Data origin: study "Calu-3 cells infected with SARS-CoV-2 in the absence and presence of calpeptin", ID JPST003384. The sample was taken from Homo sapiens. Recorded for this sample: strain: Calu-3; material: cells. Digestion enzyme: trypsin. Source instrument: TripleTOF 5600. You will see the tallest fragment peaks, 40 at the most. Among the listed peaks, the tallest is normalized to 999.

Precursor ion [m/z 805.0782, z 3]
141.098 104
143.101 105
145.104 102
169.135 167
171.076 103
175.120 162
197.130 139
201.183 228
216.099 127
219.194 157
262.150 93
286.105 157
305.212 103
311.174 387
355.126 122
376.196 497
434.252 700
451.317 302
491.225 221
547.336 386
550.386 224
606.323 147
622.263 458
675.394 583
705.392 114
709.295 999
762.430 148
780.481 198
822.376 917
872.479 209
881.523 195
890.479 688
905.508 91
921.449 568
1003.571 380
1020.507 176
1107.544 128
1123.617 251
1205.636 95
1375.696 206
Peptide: (+304.21)-ELQSQISDTSVVLSMDNSR
Est. probability: 0.99
Monoisotopic mass: 2412.2109 Da
Error: +0.8 ppm
Backbone bonds with an ion: 17 of 18
Precursor neutral mass: 2412.213 Da
Peak annotations:
175.120 y1+ +R
262.150 y2+ +S
376.196 y3+ +N
491.225 y4+ +D
622.263 y5+ +M
709.295 y6+ +S
822.376 y7+ +L
921.449 y8+ +V
1020.507 y9+ +V
1107.544 y10+ +S
434.252 b1+ +(+304.21)-E
547.336 b2+ +L
675.394 b3+ +Q
762.430 b4+ +S
890.479 b5+ +Q
1003.571 b6+ +I
1205.636 b8+ +SD
872.479 b5-H2O+
1375.696 b10-H2O+
216.099 int QS
305.212 tag ion